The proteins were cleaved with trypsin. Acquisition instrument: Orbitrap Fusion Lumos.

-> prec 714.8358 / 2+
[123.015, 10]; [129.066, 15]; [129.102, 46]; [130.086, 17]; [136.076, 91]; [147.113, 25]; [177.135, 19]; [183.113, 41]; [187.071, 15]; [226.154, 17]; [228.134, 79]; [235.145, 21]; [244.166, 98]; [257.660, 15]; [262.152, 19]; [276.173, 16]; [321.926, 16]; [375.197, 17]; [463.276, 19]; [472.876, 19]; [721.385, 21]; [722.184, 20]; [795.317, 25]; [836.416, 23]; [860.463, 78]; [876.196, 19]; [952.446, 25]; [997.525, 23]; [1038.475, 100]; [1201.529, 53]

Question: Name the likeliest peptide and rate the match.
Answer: GAVYSDDYSNIPK
Confidence: 99%

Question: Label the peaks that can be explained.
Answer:
| m/z | ion |
|---|---|
| 147.113 | y1 |
| 244.166 | y2 |
| 721.385 | y6 |
| 836.416 | y7 |
| 1038.475 | y9 |
| 1201.529 | y10 |
| 129.066 | b2 |
| 228.134 | b3 |
| 129.102 | y1-H2O |
| 130.086 | y1-NH3 |
| 226.154 | y2-H2O |
| 136.076 | imm. Y |

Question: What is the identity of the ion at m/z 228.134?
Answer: m/z 228.134 = b3; the first 3 residues (GAV), charge 1+.

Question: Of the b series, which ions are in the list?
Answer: b2 and b3.